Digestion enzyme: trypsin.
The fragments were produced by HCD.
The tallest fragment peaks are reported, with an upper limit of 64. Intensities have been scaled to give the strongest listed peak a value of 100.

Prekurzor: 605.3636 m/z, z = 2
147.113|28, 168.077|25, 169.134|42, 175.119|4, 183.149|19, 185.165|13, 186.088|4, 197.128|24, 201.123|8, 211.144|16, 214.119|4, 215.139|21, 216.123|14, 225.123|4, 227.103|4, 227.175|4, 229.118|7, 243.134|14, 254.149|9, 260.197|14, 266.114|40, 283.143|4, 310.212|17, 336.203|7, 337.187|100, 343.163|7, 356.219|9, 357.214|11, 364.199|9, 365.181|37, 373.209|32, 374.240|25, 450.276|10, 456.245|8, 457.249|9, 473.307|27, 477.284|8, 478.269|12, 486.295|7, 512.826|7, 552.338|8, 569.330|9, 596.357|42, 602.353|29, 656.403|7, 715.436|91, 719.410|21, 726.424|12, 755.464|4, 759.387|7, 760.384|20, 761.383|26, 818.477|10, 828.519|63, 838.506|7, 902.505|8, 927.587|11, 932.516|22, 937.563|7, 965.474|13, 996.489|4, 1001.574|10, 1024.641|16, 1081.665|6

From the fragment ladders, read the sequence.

For the precursor at m/z 605.3636 in charge state 2+, the neutral mass is 1208.713 Da.

y ladder (C-terminus first), start = water + proton (19.018):
y1 147.113: +128.095 = K
y2 260.197: +113.084 = L/I
y3 374.240: +114.043 = N
y4 473.307: +99.067 = V
y5 602.353: +129.046 = E
y6 715.436: +113.083 = L/I
y7 828.519: +113.083 = L/I
y8 927.587: +99.068 = V
y9 1024.641: +97.054 = P
y10 1081.665: +57.024 = G
Delta mass, final y ion to intact peptide (MH+): 128.05 = Q

From a start of one proton (1.007), the b ions read from the N-terminal end:
b2 186.088: +185.081 = a gap (could be A + N, or G + Q, in either order)
b3 283.143: +97.055 = P

The peptide matched here is QGPVILEVNLK; its mass is calculated as 1208.713 Da. Caveat: nothing in these steps tells L from I.

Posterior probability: 99%
Interpreted peaks:
y1: 147.113
b2-H2O: 168.077
int. PV-CO: 169.134
b2: 186.088
int. PV: 197.128
int. EV-CO: 201.123
int. VN: 214.119
int. LE-CO: 215.139
int. LE-H2O: 225.123
int. IL: 227.175
int. EV: 229.118
int. LE: 243.134
int. GPV: 254.149
y2: 260.197
b3-NH3: 266.114
b3: 283.143
int. PVI: 310.212
int. EVN: 343.163
int. ILE: 356.219
y3-NH3: 357.214
b4-H2O: 364.199
b4-NH3: 365.181
y3: 374.240
int. LEVN: 456.245
y4: 473.307
b5-H2O: 477.284
b5-NH3: 478.269
y9^2: 512.826
int. PVILE: 552.338
parent-H2O^2: 596.357
y5: 602.353
y6: 715.436
b7-H2O: 719.410
b8-H2O: 818.477
y7: 828.519
y8: 927.587
b9-H2O: 932.516
y9: 1024.641
y10: 1081.665